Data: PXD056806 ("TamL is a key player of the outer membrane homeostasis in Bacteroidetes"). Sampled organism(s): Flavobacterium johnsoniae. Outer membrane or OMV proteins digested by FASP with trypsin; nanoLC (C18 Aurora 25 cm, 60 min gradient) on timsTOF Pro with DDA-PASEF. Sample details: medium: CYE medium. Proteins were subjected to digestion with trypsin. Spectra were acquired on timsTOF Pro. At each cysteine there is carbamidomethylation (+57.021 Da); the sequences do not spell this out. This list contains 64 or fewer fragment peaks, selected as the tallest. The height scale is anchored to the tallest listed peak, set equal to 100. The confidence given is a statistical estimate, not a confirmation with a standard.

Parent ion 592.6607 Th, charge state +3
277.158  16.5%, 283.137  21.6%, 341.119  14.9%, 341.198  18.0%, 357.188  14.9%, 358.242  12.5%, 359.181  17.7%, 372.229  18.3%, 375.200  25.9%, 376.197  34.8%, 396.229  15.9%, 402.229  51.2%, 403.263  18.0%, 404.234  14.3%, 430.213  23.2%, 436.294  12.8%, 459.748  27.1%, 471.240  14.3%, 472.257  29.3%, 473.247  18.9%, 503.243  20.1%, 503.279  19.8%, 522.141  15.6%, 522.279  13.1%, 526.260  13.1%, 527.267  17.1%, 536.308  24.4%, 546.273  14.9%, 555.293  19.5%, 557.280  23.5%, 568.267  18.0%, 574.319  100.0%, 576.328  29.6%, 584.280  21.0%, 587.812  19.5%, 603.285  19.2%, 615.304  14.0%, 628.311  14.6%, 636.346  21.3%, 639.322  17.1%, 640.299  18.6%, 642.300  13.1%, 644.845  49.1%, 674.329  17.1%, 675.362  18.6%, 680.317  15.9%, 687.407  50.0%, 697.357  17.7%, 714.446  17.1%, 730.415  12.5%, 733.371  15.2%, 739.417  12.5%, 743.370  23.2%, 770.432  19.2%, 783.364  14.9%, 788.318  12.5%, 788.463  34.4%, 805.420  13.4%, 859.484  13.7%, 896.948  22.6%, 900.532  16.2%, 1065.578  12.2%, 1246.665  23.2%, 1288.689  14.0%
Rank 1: NFLIPQGFATLATPSAK (firm, 99%)
Elemental formula: C83H130N20O23 | Monoisotopic mass: 1774.9618 Da | Intensity explained: 34% | Bonds covered: 9 of 16 | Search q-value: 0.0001 | Order taken from the database: N1-L3, P5-G7, P14-K17
Explained peaks: 574.319: y(6) | 402.229: y(4) | 687.407: y(7) | 644.845: y(13)++ | 788.463: y(8) | 375.200: b(3) | 283.137: int(PQG) | 636.346: y(13)-NH3++ | 503.279: y(5) | 587.812: y(12)-NH3++ | 770.432: b(7) | 357.188: b(3)-H2O | 1288.689: y(13) | 859.484: y(9)